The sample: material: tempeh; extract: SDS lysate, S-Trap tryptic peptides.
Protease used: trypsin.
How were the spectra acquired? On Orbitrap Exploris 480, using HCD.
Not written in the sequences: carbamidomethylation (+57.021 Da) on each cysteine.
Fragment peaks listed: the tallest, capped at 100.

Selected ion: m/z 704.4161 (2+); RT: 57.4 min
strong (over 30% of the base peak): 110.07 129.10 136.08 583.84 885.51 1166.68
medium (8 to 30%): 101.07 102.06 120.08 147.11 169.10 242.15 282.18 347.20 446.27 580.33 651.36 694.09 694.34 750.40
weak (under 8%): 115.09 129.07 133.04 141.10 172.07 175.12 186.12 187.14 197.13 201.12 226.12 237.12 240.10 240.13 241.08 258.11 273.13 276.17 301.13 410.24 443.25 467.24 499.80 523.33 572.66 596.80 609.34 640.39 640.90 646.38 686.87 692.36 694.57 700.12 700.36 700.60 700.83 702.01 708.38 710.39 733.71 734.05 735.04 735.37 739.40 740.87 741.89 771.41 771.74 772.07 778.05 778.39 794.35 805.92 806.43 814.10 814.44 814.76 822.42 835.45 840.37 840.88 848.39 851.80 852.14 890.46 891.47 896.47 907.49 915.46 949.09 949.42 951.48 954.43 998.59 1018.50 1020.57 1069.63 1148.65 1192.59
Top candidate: GAIPALPKEEAALK
Reliability: 0.99
Modifications: none; Elemental formula: C64H110N16O19; Precursor error: +3.1 ppm; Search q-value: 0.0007; Observed mass: 1406.818 Da; Order not shown by the fragments: G1-A2, P7-A12
Fragment matches: 147.11 y(1), 885.51 y(8), 443.25 y(8)++, 998.59 y(9), 499.80 y(9)++, 1069.63 y(10), 1166.68 y(11), 583.84 y(11)++, 640.39 y(12)++, 129.07 b(2), 242.15 b(3), 410.24 b(5), 523.33 b(6), 1148.65 b(12), 129.10 y(1)-H2O, 101.07 a(2), 282.18 AIP internal, 102.06 immonium E
Probable second peptide in the scan: HYDDQGRKVDEYGNVEKQTDEYGNPVHAASVTYVATR (6+), giving 175.12 y(1), 276.17 y(2), 301.13 b(2), 347.20 y(3), 446.27 y(4), 609.34 y(5), 710.39 y(6)